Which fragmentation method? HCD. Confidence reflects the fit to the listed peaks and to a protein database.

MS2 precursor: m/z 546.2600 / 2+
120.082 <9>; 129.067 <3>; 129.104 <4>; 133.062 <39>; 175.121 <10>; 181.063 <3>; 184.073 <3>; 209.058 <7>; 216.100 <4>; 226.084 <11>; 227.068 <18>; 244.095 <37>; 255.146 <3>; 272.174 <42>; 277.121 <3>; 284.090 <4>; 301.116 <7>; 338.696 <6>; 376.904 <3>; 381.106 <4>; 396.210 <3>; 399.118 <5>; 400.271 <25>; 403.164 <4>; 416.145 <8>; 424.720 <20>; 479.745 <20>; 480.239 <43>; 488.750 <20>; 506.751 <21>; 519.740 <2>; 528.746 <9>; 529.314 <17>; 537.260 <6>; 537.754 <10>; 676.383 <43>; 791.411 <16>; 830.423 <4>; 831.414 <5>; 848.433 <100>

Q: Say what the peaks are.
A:
175.121 → y1 +R
272.174 → y2 +P
400.271 → y3 +K
529.314 → y4 +E
676.383 → y5 +F
338.696 → y5(2+)
791.411 → y6 +D
396.210 → y6(2+)
848.433 → y7 +G
424.720 → y7(2+)
488.750 → y8(2+) +Q
244.095 → b2 +DQ
301.116 → b3 +G
416.145 → b4 +D
255.146 → y2-NH3
830.423 → y7-H2O
831.414 → y7-NH3
479.745 → y8-H2O(2+)
480.239 → y8-NH3(2+)
226.084 → b2-H2O
227.068 → b2-NH3
284.090 → b3-NH3
399.118 → b4-NH3
216.100 → a2
537.260 → p-H2O(2+)
537.754 → p-NH3(2+)
277.121 → internal FE
120.082 → imm. F

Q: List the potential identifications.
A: DQGDFEKPR
How sure: 90%

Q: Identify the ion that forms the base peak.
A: m/z 848.433 is due to y7, that is, the last 7 residues (GDFEKPR), charge 1+.

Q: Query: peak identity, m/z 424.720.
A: The ion observed at m/z 424.720 is y7(2+). It represents the last 7 residues (GDFEKPR), charge 2+.